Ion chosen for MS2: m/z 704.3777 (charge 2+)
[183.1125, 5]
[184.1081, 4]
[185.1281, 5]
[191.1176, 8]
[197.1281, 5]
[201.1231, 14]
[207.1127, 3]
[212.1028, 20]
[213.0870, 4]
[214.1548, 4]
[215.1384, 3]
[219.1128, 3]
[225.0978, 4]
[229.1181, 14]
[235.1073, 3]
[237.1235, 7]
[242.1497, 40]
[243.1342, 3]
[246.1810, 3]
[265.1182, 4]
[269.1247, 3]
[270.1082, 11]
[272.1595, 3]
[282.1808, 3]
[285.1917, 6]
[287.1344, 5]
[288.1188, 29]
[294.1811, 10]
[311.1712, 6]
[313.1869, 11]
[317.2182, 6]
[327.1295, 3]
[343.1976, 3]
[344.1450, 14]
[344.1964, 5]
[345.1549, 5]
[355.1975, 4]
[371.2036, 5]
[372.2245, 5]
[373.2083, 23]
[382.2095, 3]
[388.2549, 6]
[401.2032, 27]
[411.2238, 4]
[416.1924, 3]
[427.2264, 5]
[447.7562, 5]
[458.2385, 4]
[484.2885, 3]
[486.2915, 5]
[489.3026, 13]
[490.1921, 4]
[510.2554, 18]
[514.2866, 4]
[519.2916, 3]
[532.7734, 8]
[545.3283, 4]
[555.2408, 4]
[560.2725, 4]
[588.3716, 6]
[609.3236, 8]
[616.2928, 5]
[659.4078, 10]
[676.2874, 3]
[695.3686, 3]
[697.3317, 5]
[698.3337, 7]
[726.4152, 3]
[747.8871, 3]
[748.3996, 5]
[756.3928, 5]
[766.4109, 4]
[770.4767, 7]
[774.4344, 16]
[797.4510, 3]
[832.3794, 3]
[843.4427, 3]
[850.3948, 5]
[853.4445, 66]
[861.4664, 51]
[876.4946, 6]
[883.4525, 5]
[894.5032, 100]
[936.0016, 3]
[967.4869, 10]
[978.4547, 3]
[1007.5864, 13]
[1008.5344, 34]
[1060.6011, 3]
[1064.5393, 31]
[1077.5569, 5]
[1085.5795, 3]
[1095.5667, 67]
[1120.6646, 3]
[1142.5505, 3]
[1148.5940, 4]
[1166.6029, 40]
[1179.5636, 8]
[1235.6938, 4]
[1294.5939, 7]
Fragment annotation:
a_3	214.1548
b_3	242.1497
y_2	246.1810
internal IAS	272.1595
a_4	285.1917
b_4	313.1869
y_3	317.2182
internal AVTA	343.1976
b_5-H2O	382.2095
y_4	388.2549
y_5	489.3026
y_6	588.3716
y_7	659.4078
prec-H2O²⁺	695.3686
y_8	774.4344
y_9	861.4664
y_10	1008.5344
y_11-H2O	1077.5569
y_11	1095.5667
y_12-H2O	1148.5940
y_12	1166.6029
Interpretation: AGIASFSDAVTAAVK
Confidence: 99%
PTMs: none | Formula: C62H102N16O21 | Monoisotopic mass: 1406.7405 Da | Error: +0.2 ppm | Cleavages seen: 11 of 14 | Source protein: GB1/RHD3-type G domain-containing protein (SEY1, G0RYQ1) | Order taken from the database: A1-I3, V14-K15

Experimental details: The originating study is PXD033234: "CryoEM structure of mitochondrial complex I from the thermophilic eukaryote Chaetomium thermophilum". The sample was obtained from Thermochaetoides thermophila. Recorded for this sample: material: purified mitochondrial complex I. The peptides result from digestion with trypsin. Instrument used: Orbitrap Fusion Lumos. Fragmentation used: HCD.